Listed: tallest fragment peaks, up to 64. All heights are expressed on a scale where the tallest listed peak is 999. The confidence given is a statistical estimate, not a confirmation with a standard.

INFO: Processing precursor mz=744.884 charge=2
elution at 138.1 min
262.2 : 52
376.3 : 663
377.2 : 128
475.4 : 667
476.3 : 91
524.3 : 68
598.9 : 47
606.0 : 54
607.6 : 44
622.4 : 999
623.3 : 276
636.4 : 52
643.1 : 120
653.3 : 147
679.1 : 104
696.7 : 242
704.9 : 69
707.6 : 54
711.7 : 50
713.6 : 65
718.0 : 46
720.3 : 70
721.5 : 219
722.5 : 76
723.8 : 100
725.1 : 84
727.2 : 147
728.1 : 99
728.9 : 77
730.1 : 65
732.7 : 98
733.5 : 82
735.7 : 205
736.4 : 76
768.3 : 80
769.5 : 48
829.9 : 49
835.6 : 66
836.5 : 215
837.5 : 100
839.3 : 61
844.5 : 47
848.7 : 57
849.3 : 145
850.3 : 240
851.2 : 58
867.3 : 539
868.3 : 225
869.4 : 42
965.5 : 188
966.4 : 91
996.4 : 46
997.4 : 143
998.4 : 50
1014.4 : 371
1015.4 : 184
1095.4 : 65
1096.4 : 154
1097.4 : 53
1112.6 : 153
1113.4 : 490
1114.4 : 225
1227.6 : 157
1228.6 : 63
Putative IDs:
- NFDFEDVFVK(+229.16) | high, 99%
Modified residues: a TMT 6/10/11-plex tag on K10
Share of listed intensity explained: 77%
Backbone bonds with an ion: 8 of 9
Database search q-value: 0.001
Species: Homo sapiens
What each peak is: 376.3 y1, 475.4 y2, 622.4 y3, 721.5 y4, 836.5 y5, 965.5 y6, 1112.6 y7, 1227.6 y8, 262.2 b2, 524.3 b4, 653.3 b5, 768.3 b6, 867.3 b7, 1014.4 b8, 1113.4 b9, 849.3 b7-H2O, 850.3 b7-NH3, 996.4 b8-H2O, 997.4 b8-NH3, 1095.4 b9-H2O, 1096.4 b9-NH3, 839.3 a7, 735.7 precursor-H2O 2+, 476.3 y2 isotope, 623.3 y3 isotope, 722.5 y4 isotope, 769.5 b6 isotope, 837.5 y5 isotope, 851.2 b7-NH3 isotope, 868.3 b7 isotope, 966.4 y6 isotope, 998.4 b8-NH3 isotope, 1015.4 b8 isotope, 1097.4 b9-NH3 isotope, 1114.4 b9 isotope, 1228.6 y8 isotope

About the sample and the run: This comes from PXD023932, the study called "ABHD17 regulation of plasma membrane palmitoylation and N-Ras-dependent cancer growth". This sample is of Homo sapiens origin. Sample details: strain: OCI-AML3; material: cells. Proteolysis was carried out with trypsin. Fragmentation was carried out by CID. Fragments were measured at unit resolution, so match them within 0.5 m/z.